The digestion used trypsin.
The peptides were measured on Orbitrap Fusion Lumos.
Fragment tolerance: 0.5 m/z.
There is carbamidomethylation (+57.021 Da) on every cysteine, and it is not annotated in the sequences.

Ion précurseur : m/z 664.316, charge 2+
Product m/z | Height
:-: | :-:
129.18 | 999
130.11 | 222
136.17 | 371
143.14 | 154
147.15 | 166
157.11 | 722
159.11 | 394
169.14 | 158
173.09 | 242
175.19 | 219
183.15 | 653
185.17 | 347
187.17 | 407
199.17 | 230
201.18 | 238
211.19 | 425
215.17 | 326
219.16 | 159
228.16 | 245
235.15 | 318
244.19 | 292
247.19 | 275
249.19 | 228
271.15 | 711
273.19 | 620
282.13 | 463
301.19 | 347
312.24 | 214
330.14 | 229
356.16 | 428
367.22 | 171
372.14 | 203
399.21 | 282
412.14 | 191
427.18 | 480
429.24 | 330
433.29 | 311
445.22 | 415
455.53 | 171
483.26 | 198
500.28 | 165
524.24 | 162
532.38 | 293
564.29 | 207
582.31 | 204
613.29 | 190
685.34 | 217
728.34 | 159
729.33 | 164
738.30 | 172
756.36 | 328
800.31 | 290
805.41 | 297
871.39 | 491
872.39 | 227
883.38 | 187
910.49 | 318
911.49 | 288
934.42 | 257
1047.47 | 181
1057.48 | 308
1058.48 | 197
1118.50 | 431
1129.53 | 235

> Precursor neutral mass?
Applying (m/z − 1.00728) × 2 yields 1326.617 Da.

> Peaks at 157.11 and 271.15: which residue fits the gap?
A residue mass of 114.04, that of asparagine (N), matches the observed gap of 114.04.

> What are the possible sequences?
GVNWAAFHPTMP
Chance of being right: 0.99

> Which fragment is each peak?
129.18: a2
157.11: b2
159.11: imm. W
247.19: y2
271.15: b3
330.14: y3-H2O
429.24: a4
445.22: y4
500.28: a5
564.29: y5-H2O
582.31: y5
728.34: b7-H2O
729.33: y6
800.31: y7
871.39: y8
872.39: y8 iso1
883.38: b8
1057.48: y9
1058.48: y9 iso1

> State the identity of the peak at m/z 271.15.
The ion at m/z 271.15 is b3, corresponding to the first 3 residues (GVN), charge 1+.

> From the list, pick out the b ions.
b2, b3 and b8.